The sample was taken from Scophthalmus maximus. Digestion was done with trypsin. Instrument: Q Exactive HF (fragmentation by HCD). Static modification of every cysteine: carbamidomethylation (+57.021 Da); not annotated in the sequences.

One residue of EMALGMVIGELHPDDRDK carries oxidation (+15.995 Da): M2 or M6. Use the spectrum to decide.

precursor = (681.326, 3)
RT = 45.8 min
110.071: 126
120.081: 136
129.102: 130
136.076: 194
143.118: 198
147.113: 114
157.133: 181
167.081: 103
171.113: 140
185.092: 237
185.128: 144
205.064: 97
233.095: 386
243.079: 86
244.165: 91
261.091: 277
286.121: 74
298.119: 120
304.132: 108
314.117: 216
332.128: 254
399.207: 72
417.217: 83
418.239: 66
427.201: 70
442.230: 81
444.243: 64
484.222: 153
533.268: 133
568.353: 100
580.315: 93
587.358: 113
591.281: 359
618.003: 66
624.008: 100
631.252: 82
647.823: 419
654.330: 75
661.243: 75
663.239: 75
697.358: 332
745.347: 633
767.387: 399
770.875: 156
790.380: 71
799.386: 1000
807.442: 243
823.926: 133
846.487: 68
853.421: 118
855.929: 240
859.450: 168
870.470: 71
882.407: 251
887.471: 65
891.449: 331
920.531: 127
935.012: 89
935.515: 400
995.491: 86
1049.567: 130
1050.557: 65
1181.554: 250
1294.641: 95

Putting the modification on M6 matches b2 at 261.091, y14^2 at 799.386 and y16^2 at 891.449; putting it on M2 does not. The modification is located at M6, i.e. EMALGM(+15.99)VIGELHPDDRDK.

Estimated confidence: 99%
Fragment matches: 110.071: H immonium; 129.102: y1-H2O; 143.118: internal-LG-CO; 147.113: y1; 157.133: internal-AL-CO; 171.113: internal-LG; 185.128: internal-AL; 205.064: internal-GM(+15.99); 233.095: a2; 243.079: b2-H2O; 261.091: b2; 304.132: a3; 314.117: b3-H2O; 332.128: b3; 417.217: internal-LGM(+15.99)V; 418.239: y3; 427.201: b4-H2O; 484.222: b5-H2O; 533.268: y4; 591.281: y10^2; 631.252: b6-H2O; 647.823: y11^2; 697.358: y12^2; 745.347: y6; 767.387: y14-CH4SO^2; 770.875: y13^2; 790.380: y14-H2O^2; 799.386: y14^2; 823.926: y15-CH4SO^2; 855.929: y15^2; 859.450: y16-CH4SO^2; 882.407: y7; 891.449: y16^2; 995.491: y8; 1181.554: y10; 1294.641: y11